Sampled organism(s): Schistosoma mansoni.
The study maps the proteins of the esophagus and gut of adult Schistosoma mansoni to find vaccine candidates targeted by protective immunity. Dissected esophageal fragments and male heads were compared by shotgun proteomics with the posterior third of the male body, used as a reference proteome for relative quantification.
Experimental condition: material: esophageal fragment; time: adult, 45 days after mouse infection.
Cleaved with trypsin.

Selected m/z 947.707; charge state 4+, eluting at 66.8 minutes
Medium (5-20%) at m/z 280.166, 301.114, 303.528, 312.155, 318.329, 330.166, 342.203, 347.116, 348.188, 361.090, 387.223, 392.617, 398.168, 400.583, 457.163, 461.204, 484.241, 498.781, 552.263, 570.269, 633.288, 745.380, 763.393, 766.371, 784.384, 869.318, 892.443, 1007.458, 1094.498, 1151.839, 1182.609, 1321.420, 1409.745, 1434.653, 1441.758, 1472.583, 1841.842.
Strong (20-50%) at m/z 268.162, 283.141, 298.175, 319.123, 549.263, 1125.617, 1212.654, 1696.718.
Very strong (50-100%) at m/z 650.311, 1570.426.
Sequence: ATLTDPNAPVTLTNITMISHPFDNESDEITSNNSK [good]
Modified residues: none
Chemical formula: C160H255N43O61S
Calculated mass: 3786.7894 Da
Share of listed intensity explained: 56%
Bond coverage: 11 of 34
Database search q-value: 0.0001
Neutral mass: 3786.799 Da
Order not fixed by the main ion series: A1-T4, D5-A8, P9-N14, I15-H20, P21-E25, S31-N32, N33-K35
Assigned peaks:
y(3): 348.188
y(5): 549.263
y(6): 650.311
y(7): 763.393
y(8): 892.443
y(9): 1007.458
y(10): 1094.498
y(15): 1696.718
b(4): 387.223
b(8): 784.384
b(14): 1409.745
y(6)-NH3: 633.288
y(7)-H2O: 745.380
b(3)-H2O: 268.162
b(5)-H2O: 484.241
b(8)-H2O: 766.371
internal PVT-H2O: 280.166
internal PNA: 283.141
internal PVT: 298.175
internal LTD-H2O: 312.155
internal LTD: 330.166
internal DPNA: 398.168